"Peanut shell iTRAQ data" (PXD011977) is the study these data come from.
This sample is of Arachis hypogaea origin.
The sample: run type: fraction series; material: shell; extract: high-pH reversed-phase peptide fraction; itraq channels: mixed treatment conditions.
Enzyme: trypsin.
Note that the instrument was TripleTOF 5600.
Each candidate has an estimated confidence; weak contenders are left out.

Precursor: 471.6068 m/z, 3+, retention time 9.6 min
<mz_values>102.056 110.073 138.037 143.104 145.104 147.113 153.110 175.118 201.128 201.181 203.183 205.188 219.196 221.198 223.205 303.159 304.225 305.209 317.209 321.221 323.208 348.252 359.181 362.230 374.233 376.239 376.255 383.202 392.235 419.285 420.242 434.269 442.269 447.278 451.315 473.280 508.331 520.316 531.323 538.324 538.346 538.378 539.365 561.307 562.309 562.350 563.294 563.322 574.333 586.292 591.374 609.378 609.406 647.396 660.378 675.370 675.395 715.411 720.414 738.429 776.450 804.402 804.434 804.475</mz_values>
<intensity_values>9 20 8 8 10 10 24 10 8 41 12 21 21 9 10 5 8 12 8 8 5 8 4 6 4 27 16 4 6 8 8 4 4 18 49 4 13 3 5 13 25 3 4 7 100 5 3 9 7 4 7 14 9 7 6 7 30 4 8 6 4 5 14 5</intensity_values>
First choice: [iTRAQ8plex]-AADLEASK[iTRAQ8plex] - 99%
Formula: C47[13C]14H105N15[15N]2O20; Precursor mass error: -10.4 ppm; Share of listed intensity explained: 43%; Order not fixed by the main ion series: none
Peak identities: 562.309 -> b(3); 451.315 -> y(1); 675.395 -> b(4); 538.346 -> y(2); 447.278 -> b(2); 376.255 -> b(1); 804.434 -> b(5); 609.378 -> y(3); 305.209 -> tag ion; 102.056 -> Imm-E; 419.285 -> a(2); 348.252 -> a(1); 720.414 -> y(4)-H2O; 591.374 -> y(3)-H2O; 647.396 -> a(4); 738.429 -> y(4)